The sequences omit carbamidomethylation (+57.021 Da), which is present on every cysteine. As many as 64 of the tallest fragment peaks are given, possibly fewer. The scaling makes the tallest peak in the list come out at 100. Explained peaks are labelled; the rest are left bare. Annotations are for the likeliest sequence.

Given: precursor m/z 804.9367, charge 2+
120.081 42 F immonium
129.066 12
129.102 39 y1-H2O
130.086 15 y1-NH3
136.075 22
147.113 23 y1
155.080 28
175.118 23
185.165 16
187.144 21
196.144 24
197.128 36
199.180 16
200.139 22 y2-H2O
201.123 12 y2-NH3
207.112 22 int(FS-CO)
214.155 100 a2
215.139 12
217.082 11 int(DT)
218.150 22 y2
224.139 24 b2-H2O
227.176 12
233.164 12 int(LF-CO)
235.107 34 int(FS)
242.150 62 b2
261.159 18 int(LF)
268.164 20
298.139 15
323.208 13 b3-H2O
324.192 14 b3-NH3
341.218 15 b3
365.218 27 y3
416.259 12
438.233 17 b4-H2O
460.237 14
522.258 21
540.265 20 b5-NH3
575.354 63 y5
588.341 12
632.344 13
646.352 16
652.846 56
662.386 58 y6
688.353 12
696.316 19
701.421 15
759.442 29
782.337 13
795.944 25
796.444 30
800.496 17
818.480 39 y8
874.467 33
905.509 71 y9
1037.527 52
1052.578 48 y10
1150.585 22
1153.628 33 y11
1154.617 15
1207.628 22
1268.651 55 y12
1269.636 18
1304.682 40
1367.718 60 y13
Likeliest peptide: QIVDTFSGVSPLFAK, very strong, 99%
Calculated monoisotopic mass: 1607.8559 Da
Precursor mass error: +1.8 ppm
Explained intensity: 56%
Bonds covered: 11 of 14
Neutral mass: 1607.859 Da
Residues the ladder does not order: Q1-I2, G8-V9, P11-L12

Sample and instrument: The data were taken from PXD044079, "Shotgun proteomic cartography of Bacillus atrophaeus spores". This one is from Bacillus atrophaeus ATCC 9372. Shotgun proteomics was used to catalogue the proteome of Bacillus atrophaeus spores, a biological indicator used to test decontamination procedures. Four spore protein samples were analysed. Sample details: strain: ATCC 9372; material: spores; extract: SDS-PAGE single band, trypsin digest. The protein sample was treated with trypsin for digestion. The spectra were recorded on Q Exactive HF.